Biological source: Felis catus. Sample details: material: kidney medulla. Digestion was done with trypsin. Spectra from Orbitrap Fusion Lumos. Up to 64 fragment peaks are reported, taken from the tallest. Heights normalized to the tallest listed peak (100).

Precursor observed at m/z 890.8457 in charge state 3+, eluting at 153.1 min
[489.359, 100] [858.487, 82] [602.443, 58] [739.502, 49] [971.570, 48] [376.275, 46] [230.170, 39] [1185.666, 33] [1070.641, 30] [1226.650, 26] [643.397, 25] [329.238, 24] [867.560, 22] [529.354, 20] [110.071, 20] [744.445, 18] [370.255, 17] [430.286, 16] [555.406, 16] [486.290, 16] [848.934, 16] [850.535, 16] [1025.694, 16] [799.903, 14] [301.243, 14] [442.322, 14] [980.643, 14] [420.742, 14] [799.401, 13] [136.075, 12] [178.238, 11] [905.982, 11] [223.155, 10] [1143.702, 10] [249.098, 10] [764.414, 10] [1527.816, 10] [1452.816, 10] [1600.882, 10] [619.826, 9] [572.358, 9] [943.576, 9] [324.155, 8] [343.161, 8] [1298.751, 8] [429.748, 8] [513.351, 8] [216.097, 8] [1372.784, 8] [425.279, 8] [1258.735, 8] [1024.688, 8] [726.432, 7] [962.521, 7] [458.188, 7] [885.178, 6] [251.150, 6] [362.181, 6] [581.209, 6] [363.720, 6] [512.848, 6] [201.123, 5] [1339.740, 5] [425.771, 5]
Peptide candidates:
* [TMT6plex]-VTVNTNIVDLNDYLQHILK[TMT6plex]: 99%
Mods: a TMT 6/10/11-plex tag on the N-terminus and a TMT 6/10/11-plex tag on K19
Calculated monoisotopic mass: 2669.5158 Da
Error: -0.2 ppm
Cleavages seen: 18 of 18
From protein: Coatomer subunit beta (COPB1, A0ABI7YNT6)
Precursor neutral mass: 2669.515 Da
Residues whose order the peaks leave open: none
Assigned peaks: 489.359 [y2], 858.487 [b6], 602.443 [y3], 739.502 [y4], 971.570 [b7], 376.275 [y1], 230.170 [intact tag], 1185.666 [b9], 1070.641 [b8], 643.397 [b4], 329.238 [b1], 867.560 [y5], 529.354 [b3], 110.071 [imm(H)], 744.445 [b5], 370.255 [y4^2], 430.286 [b2], 850.535 [y5-NH3], 301.243 [a1], 980.643 [y6], 136.075 [imm(Y)], 223.155 [internal HI-CO], 1143.702 [y7], 1527.816 [b12], 1600.882 [y11], 572.358 [y7^2], 943.576 [a7], 343.161 [internal DLN], 1298.751 [b10], 216.097 [internal NT], 1372.784 [y9], 1258.735 [y8], 726.432 [b5-H2O], 458.188 [internal DLND], 885.178 [prec-NH3^3], 251.150 [internal HI], 201.123 [internal TV], 425.771 [y5-NH3^2]